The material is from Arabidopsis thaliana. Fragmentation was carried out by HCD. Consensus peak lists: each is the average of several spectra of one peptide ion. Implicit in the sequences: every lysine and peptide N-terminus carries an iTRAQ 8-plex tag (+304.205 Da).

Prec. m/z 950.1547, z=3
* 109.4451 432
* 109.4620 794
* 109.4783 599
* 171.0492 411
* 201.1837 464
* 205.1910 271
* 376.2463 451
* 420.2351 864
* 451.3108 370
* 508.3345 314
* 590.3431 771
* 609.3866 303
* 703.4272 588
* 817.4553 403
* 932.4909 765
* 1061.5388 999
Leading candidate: DLGINDEVM[Oxidation]LLSDGNGEFTGK (prob. 90%)
Modified residues: oxidation on M9
Calculated monoisotopic mass: 2847.4422 Da
Share of listed intensity explained: 61%
Protein match: Peroxiredoxin-2E, chloroplastic (PRXIIE, Q949U7)
Location: 161-181
Order taken from the database: L2-G3, V8-F18
Assigned peaks: [(451.31, "y1 +K"), (508.33, "y2 +G"), (609.39, "y3 +T"), (420.24, "b1 +D"), (590.34, "b3 +LG"), (703.43, "b4 +I"), (817.46, "b5 +N"), (932.49, "b6 +D"), (1061.54, "b7 +E")]